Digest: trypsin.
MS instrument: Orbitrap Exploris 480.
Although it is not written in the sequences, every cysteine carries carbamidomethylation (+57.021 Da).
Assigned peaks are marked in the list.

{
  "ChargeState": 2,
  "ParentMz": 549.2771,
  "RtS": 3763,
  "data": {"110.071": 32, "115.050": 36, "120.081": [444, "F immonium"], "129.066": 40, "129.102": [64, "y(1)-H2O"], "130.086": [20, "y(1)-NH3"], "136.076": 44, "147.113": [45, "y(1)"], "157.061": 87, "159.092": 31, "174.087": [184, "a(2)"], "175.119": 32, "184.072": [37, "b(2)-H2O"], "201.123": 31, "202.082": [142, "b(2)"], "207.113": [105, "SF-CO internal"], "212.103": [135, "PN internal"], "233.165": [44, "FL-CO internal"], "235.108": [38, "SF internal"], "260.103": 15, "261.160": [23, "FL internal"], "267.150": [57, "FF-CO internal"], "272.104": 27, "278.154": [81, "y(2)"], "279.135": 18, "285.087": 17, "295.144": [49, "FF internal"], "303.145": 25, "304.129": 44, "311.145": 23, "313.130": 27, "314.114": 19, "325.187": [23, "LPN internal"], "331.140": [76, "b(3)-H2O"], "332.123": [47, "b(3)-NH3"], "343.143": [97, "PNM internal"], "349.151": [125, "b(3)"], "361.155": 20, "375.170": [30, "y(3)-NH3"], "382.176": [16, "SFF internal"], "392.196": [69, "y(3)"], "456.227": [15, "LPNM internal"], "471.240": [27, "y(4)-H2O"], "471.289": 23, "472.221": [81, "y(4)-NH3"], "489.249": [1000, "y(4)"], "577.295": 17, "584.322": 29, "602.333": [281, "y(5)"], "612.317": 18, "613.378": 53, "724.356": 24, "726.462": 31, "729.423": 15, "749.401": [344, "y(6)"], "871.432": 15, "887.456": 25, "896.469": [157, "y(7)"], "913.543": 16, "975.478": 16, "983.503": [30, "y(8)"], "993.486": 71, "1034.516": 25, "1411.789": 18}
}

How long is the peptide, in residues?
9 amino acid residues.

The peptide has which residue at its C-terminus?
Lysine (K).

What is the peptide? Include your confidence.
NSFFLPNMK
Estimated probability: 0.99

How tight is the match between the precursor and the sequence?
The expected m/z is 549.2761, making the error +1.9 ppm.

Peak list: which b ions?
b2 and b3.

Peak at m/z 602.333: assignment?
m/z: 602.333 | Ion: y(5) | Description: the last 5 residues (LPNMK), charge 1+

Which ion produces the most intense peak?
Identity of m/z 489.249: y(4) - the last 4 residues (PNMK), charge 1+.